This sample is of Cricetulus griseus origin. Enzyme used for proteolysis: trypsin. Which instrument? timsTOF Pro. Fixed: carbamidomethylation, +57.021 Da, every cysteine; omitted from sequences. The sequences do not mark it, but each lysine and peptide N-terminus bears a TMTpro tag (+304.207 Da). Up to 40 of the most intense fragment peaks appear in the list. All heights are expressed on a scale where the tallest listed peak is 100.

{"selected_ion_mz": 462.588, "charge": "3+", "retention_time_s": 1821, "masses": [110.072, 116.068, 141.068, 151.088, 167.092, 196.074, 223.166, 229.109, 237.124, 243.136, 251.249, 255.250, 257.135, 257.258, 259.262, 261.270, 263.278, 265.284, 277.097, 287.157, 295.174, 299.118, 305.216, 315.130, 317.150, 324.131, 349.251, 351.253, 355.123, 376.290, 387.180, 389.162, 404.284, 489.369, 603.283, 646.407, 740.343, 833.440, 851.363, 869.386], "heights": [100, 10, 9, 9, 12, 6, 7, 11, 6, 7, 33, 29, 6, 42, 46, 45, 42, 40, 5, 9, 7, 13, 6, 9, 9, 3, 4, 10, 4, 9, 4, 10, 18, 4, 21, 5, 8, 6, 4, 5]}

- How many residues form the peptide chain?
  9 amino acid residues.

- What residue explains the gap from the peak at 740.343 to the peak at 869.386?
  They sit 129.043 apart, and that matches glutamate (E) (residue mass 129.043).

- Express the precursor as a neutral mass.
  M = (m/z − 1.00728) × 3 = 1384.742 Da.

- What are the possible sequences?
  VIEHGEQNR
Certainty: high, 98%
Other possibilities: none in contention

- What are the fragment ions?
  110.072 -> Imm-H, 603.283 -> y5, 404.284 -> b1, 315.130 -> GEQ internal, 376.290 -> a1, 740.343 -> y6, 305.216 -> cleaved tag, 869.386 -> y7, 646.407 -> b3, 489.369 -> a2, 324.131 -> EHG internal

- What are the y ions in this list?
  y5, y6 and y7.